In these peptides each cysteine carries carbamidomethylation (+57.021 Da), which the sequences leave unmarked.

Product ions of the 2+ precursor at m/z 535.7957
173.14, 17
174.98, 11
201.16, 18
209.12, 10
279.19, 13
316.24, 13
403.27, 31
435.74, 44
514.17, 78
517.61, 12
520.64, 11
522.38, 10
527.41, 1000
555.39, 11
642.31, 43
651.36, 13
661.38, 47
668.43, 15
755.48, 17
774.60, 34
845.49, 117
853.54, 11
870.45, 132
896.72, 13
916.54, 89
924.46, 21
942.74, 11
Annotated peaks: 403.27: y3; 661.38: y5; 774.60: y6; 845.49: y7; 916.54: y8; 668.43: b6
Candidates:
1. (+26.02)-KAALEEVER: highly likely
Mods: an acetaldehyde adduct on the N-terminus
Calculated monoisotopic mass: 1069.5768 Da
Precursor error: +0.1 ppm
Intensity explained: 18%
Taxon: Homo sapiens
Stretches of unproven order: V7-R9

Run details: The analysed material came from Homo sapiens. Sample conditions: strain: MCF-7; material: cells; extract: immunoprecipitate, in-gel trypsin digest. The peptides result from digestion with trypsin. Low-resolution MS/MS; allow 0.5 m/z on fragment masses.